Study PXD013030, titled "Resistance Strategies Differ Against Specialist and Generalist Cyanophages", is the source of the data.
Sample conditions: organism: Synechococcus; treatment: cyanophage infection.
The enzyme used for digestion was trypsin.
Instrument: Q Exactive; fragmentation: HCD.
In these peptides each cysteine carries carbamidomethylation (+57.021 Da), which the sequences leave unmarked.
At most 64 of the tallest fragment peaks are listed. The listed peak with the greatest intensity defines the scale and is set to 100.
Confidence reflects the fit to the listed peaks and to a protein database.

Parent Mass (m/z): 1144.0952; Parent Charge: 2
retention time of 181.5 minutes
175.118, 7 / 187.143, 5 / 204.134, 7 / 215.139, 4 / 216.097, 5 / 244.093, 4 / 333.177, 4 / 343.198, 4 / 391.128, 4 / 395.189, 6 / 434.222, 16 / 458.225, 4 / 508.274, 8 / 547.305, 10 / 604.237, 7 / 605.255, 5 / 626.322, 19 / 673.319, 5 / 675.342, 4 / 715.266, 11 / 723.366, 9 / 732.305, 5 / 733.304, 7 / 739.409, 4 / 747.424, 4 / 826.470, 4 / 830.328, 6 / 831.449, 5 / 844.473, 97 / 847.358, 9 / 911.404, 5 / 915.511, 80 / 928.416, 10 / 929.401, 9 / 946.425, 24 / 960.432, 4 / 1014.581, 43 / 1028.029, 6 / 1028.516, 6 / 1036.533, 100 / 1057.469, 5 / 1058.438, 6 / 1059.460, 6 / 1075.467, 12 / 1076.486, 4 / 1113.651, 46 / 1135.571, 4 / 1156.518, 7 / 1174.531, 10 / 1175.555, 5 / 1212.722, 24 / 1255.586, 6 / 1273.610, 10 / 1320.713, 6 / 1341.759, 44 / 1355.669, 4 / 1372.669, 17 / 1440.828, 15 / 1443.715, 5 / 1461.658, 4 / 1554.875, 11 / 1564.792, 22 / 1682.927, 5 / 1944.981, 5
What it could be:
1) TIQDM(+15.99)QNVEVVVAPSLLTEGK	very high, 99%
Formula: C98H167N25O35S; Precursor mass error: -0.8 ppm; Order not fixed by the main ion series: T1-I2, S15-L16, G20-K21
Peak assignments: 187.14 -> a2, 204.13 -> y2, 215.14 -> b2, 216.10 -> internal-QD-CO, 244.09 -> internal-QD, 333.18 -> y3, 343.20 -> b3, 391.13 -> internal-QDM(+15.99), 434.22 -> y4, 458.23 -> b4, 547.31 -> y5, 605.26 -> b5, 747.42 -> y7, 826.47 -> y8-H2O, 830.33 -> b7-NH3, 844.47 -> y8, 847.36 -> b7, 915.51 -> y9, 928.42 -> b8-H2O, 929.40 -> b8-NH3, 946.43 -> b8, 1014.58 -> y10, 1028.03 -> y19-H2O++, 1028.52 -> y19-NH3++, 1057.47 -> b9-H2O, 1058.44 -> b9-NH3, 1075.47 -> b9, 1113.65 -> y11, 1135.57 -> precursor-NH3++, 1156.52 -> b10-H2O, 1174.53 -> b10, 1212.72 -> y12, 1255.59 -> b11-H2O, 1273.61 -> b11, 1341.76 -> y13, 1372.67 -> b12, 1440.83 -> y14, 1443.72 -> b13, 1554.88 -> y15, 1682.93 -> y16, 1944.98 -> y18